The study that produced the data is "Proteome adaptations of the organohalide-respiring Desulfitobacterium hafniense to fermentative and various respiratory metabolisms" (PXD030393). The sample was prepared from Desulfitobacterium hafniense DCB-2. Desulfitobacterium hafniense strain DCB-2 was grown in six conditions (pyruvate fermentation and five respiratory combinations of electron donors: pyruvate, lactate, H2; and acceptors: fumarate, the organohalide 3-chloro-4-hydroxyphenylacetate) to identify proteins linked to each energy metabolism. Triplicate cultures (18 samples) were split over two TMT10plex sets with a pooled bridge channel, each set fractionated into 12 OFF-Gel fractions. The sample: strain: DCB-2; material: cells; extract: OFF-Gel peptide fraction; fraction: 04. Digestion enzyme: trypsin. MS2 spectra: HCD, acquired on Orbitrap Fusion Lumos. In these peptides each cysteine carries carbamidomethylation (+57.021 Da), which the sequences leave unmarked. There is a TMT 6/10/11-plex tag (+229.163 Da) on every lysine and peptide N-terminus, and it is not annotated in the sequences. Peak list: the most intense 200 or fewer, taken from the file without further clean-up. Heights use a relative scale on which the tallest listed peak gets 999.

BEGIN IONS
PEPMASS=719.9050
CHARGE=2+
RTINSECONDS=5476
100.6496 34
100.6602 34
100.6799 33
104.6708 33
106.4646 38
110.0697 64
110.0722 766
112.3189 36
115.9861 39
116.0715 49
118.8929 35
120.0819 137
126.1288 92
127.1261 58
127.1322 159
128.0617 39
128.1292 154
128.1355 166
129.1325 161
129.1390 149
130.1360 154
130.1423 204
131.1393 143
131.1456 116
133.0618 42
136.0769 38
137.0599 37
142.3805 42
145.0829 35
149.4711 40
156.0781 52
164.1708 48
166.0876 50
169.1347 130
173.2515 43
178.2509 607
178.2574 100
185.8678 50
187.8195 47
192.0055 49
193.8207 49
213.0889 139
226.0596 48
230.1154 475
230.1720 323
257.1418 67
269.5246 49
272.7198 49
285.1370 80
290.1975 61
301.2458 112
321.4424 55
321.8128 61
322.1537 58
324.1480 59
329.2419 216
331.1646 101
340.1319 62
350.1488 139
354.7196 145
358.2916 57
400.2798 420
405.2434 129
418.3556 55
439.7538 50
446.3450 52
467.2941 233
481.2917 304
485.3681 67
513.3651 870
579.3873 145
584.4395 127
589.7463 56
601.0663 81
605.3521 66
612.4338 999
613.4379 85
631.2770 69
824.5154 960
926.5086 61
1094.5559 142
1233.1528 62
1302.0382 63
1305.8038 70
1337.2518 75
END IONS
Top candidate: VALVPDHFTPN - confident, 99%
Elemental formula: C64[13C]4H104N15[15N]O18 | Calculated mass: 1437.7819 Da | Share of listed intensity explained: 67% | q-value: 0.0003 | Cleavage: one end was not made by the enzyme | Residues the ladder does not order: P5-D6
Labelled peaks:
| m/z | ion |
|---|---|
| 110.0722 | imm H |
| 120.0819 | imm F |
| 126.1288 | reporter |
| 127.1261 | reporter |
| 127.1322 | reporter |
| 128.1292 | reporter |
| 128.1355 | reporter |
| 129.1325 | reporter |
| 129.1390 | reporter |
| 130.1360 | reporter |
| 130.1423 | reporter |
| 131.1393 | reporter |
| 131.1456 | reporter |
| 133.0618 | y1 |
| 213.0889 | y2-NH3 |
| 230.1154 | y2 |
| 230.1720 | tag ion |
| 257.1418 | internal HF-CO |
| 285.1370 | internal HF |
| 301.2458 | a1 |
| 329.2419 | b1 |
| 331.1646 | y3 |
| 350.1488 | internal PDH |
| 400.2798 | b2 |
| 481.2917 | b7 2+ |
| 485.3681 | a3 |
| 513.3651 | b3 |
| 584.4395 | a4 |
| 605.3521 | b9 2+ |
| 612.4338 | b4 |
| 613.4379 | b4 13C |
| 824.5154 | b6 |